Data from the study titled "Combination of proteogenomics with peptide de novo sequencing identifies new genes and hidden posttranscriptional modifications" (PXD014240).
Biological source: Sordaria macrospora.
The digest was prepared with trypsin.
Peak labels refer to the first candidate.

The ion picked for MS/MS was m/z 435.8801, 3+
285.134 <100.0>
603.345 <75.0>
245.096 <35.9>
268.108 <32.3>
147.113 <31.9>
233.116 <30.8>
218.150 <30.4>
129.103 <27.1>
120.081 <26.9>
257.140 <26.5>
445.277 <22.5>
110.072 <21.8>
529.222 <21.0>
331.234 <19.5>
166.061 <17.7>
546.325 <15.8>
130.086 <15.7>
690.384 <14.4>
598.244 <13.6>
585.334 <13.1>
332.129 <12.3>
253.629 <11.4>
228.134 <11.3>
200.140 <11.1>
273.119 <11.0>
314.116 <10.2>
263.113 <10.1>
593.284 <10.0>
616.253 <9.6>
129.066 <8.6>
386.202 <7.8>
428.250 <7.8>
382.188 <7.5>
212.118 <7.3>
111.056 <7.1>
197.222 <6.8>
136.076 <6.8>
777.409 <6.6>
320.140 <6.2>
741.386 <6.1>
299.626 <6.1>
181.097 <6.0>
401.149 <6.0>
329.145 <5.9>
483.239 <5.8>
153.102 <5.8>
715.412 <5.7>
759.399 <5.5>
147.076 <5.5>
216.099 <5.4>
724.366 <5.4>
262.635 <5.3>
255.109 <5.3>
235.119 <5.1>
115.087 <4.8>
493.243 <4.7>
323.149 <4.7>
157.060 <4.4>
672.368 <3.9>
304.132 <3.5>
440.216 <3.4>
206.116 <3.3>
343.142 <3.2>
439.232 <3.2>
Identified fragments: 110.072 (imm H); 120.081 (imm F); 129.103 (y1-H2O); 130.086 (y1-NH3); 147.113 (y1); 200.140 (y2-H2O); 216.099 (TN internal); 218.150 (y2); 228.134 (NL internal); 235.119 (HP internal); 245.096 (PM[Oxidation] internal); 255.109 (GTN-H2O internal); 257.140 (a2); 273.119 (GTN internal); 285.134 (b2); 299.626 (b5-H2O(2+)); 314.116 (PM[Oxidation]S-H2O internal); 331.234 (y3); 332.129 (PM[Oxidation]S internal); 343.142 (b6-H2O(2+)); 382.188 (b3); 386.202 (GTNL internal); 428.250 (y4-NH3); 445.277 (y4); 529.222 (b4); 546.325 (y5); 585.334 (y6-H2O); 598.244 (b5-H2O); 603.345 (y6); 616.253 (b5); 672.368 (y7-H2O); 690.384 (y7); 759.399 (y8-H2O); 777.409 (y8)
Putative peptide: FHPM[Oxidation]SSGTNLAK
Match probability: 99%
Next best: none in contention
Error: +0.1 ppm
Cleavages seen: 10 of 11
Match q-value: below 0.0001
Protein match: Phosphatidylinositol transfer protein SFH5 (SMACR_03640, A0A8S8ZAY3)
Stretches of unproven order: F1-H2